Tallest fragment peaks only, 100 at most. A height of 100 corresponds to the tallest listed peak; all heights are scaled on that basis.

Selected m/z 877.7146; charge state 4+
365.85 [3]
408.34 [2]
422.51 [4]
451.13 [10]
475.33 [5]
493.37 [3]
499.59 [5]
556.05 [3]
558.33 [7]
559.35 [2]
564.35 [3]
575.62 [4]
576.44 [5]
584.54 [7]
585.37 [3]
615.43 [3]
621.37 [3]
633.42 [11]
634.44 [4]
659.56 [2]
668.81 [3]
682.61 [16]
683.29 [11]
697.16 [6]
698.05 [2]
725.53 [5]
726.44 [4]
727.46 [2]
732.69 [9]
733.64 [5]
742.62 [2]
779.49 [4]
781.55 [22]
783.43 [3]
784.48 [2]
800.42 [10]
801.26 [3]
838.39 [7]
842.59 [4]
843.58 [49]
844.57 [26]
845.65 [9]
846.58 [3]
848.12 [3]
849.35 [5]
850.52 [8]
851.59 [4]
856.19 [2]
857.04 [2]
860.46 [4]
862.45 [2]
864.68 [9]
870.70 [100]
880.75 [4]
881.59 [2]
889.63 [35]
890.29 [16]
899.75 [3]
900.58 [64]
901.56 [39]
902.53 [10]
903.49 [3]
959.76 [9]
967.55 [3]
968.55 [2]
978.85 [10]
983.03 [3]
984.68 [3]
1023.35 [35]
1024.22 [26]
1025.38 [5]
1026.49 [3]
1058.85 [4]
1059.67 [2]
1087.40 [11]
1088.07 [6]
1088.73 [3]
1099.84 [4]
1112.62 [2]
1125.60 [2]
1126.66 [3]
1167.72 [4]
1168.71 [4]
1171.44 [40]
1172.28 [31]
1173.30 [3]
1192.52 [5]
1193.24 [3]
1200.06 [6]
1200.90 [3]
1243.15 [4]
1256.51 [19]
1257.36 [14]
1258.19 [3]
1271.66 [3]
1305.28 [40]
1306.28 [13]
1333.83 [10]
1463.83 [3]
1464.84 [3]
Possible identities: no peptide assigned
Neutral mass: 3506.829 Da

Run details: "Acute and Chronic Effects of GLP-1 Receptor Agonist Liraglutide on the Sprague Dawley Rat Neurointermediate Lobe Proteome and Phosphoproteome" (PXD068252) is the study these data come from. Sample organism: Rattus norvegicus. The sample was digested using trypsin. The measurements used Orbitrap Fusion Lumos as the mass spectrometer and CID for fragmentation. Fragment tolerance: 0.5 m/z.